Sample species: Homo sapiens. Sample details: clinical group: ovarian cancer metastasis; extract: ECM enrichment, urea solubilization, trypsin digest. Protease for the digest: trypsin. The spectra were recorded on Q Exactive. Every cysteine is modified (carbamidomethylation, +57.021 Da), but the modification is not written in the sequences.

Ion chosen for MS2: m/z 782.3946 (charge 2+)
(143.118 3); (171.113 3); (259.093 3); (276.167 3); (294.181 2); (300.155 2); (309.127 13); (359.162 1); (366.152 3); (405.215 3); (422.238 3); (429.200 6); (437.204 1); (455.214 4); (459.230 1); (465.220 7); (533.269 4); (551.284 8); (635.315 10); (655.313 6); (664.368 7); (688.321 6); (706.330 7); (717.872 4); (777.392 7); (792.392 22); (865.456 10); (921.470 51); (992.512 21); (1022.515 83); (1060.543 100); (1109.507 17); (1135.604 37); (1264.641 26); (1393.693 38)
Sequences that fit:
#1 AVEELTEQLEQFK | near certain, 99%
Molecular formula: C69H110N16O25; Precursor mass error: -5.2 ppm; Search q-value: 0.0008; Protein: Myosin-11 (MYH11, P35749); Peptide ends: one end was not made by the enzyme; Residues whose order the peaks leave open: A1-V2, E7-Q8, F12-K13
Labelled peaks:
143.118 → a2+
171.113 → b2+
259.093 → int(EE)
294.181 → y2+
300.155 → b3+
405.215 → y3-NH3+
422.238 → y3+
429.200 → b4+
533.269 → y4-H2O+
551.284 → y4+
664.368 → y5+
921.470 → y7+
1022.515 → y8+
1135.604 → y9+
1264.641 → y10+
1393.693 → y11+